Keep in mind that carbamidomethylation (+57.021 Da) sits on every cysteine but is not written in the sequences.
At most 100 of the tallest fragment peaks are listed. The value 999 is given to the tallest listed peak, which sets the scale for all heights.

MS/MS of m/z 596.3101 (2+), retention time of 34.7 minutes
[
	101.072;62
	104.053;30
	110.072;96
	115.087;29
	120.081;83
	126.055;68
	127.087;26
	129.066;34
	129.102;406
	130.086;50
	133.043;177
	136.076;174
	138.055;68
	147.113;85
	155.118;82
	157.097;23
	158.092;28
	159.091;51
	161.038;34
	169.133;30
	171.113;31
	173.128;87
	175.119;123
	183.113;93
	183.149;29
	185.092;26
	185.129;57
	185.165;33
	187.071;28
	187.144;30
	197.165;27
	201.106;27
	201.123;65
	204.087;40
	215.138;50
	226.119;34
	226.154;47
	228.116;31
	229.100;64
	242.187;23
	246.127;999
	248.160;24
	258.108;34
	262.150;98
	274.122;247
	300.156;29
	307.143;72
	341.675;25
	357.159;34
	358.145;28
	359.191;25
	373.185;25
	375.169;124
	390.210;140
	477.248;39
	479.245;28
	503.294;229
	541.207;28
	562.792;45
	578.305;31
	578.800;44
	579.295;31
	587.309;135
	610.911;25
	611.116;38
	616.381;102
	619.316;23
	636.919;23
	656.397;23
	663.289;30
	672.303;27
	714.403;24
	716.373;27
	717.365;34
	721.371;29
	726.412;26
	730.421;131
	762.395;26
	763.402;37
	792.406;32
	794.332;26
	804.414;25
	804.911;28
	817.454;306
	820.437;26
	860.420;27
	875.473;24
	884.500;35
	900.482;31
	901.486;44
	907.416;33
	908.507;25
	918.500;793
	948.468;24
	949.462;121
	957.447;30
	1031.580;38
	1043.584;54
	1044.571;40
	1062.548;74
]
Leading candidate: CLTSNLLQSR (secure, 99%)
Modifications: only the fixed ones | Monoisotopic mass: 1190.6078 Da | Source protein: Serine/threonine-protein kinase greatwall (MASTL, Q96GX5)
Peak labels: 246.127 = a2, 918.500 = y8, 817.454 = y7, 274.122 = b2, 503.294 = y4, 133.043 = a1, 390.210 = y3, 587.309 = precursor-H2O^2, 730.421 = y6, 375.169 = b3, 175.119 = y1, 616.381 = y5, 262.150 = y2, 101.072 = imm. Q, 215.138 = internal-LT, 1031.580 = y9, 357.159 = b3-H2O, 900.482 = y8-H2O, 187.144 = internal-LT-CO, 158.092 = y1-NH3, 672.303 = b6-NH3, 373.185 = y3-NH3

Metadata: The sample under study is from Homo sapiens. Conditions of this sample: strain: HEK293T; medium: DMEM with 10% fetal calf serum and 2 mM glutamine; method: Q Exactive, HCD, label-free. The peptides result from digestion with trypsin. How were the ions fragmented? By HCD.